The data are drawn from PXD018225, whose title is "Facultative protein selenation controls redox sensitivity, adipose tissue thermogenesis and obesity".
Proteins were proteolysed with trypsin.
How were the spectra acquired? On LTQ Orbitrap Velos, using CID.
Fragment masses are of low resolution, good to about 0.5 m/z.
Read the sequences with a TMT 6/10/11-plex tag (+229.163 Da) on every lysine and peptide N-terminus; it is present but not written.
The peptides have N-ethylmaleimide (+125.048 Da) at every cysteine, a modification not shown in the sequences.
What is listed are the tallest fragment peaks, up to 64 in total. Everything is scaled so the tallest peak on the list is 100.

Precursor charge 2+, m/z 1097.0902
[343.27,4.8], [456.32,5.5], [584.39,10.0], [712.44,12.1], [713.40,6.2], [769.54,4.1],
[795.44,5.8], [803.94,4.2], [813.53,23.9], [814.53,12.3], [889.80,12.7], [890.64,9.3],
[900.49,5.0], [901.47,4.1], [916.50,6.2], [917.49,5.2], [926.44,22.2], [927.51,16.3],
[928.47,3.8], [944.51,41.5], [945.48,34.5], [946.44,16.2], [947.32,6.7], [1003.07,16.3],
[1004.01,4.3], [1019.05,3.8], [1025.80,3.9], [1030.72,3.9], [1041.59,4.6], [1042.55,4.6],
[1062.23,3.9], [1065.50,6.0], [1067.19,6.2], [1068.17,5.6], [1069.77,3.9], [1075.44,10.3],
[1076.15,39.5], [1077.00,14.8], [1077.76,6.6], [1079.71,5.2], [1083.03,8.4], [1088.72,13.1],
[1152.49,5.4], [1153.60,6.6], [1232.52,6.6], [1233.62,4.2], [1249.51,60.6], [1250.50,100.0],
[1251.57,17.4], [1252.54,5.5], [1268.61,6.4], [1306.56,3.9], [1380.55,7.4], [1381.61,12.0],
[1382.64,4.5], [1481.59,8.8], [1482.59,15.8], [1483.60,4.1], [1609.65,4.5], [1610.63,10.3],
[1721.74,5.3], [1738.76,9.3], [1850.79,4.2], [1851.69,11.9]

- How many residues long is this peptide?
  Length: 16 residues.

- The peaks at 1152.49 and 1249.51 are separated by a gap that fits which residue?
  Gap: 97.02 | Match: proline (P) | Residue mass: 97.05

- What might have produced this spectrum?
  ILQQTMPPEQSFFLER
Est. probability: 99%

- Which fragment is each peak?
  y10 = 1249.51, b6 = 944.51, b5 = 813.53, y7 = 926.44, b5 M+1 = 814.53, b4 = 712.44, b3 = 584.39, y12 = 1481.59, y11 = 1380.55, y10-17 = 1232.52, a6 = 916.50, b4 M+1 = 713.40, b5-18 = 795.44, b2 = 456.32, y9 = 1152.49, b1 = 343.27, b7 = 1041.59, y13 = 1609.65, y15 = 1850.79, y10-17 M+1 = 1233.62

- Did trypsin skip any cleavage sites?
  It has none.

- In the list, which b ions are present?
  b1, b2, b3, b4, b5, b6 and b7.